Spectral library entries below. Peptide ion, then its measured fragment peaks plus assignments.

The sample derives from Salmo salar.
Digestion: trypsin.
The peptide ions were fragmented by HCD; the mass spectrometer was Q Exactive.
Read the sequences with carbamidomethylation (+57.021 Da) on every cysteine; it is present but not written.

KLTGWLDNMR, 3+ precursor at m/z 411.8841
104.053 (0.041) imm(M)
112.087 (0.042) imm(R-NH3)
115.087 (0.033)
116.016 (0.048)
120.081 (0.228)
129.102 (0.328)
130.065 (0.449)
132.081 (0.087)
133.043 (0.075)
158.092 (0.095) y1-NH3
159.077 (0.047) int(TG)
159.091 (0.616) imm(W)
168.080 (0.078)
170.059 (0.047)
174.069 (0.049)
175.119 (0.490) y1
183.113 (0.032)
187.086 (0.142)
197.165 (0.064)
198.127 (0.149)
210.127 (0.084)
214.190 (0.050) a2
215.138 (0.042) int(LT)
216.113 (0.037) int(GW-CO)
218.095 (0.056)
225.138 (0.041)
229.117 (0.052) int(LD)
230.077 (0.136) int(DN)
242.186 (0.116) b2
244.108 (0.090) int(GW)
254.149 (0.050)
255.147 (0.107)
270.159 (0.082)
271.122 (0.031)
271.159 (0.149)
272.172 (0.153)
279.673 (0.192)
289.131 (0.102) y2-NH3
293.669 (0.048) b5 2+
306.159 (0.142) y2
343.232 (0.046) b3
345.155 (0.188) int(TGW)
383.239 (0.033)
386.150 (0.045)
400.257 (0.075) b4
403.174 (0.125) y3-NH3
417.280 (0.060)
420.202 (0.629) y3
430.242 (0.065)
458.211 (0.221)
472.288 (0.173)
474.299 (0.035)
485.286 (0.032)
517.218 (0.049) y4-H2O
518.204 (0.099) y4-NH3
535.229 (1.000) y4
558.340 (0.132) a5
568.324 (0.051) b5-H2O
570.364 (0.034)
586.334 (0.387) b5
605.286 (0.090)
631.286 (0.033) y5-NH3
632.314 (0.033)
648.311 (0.205) y5
Confidence in the match: 99%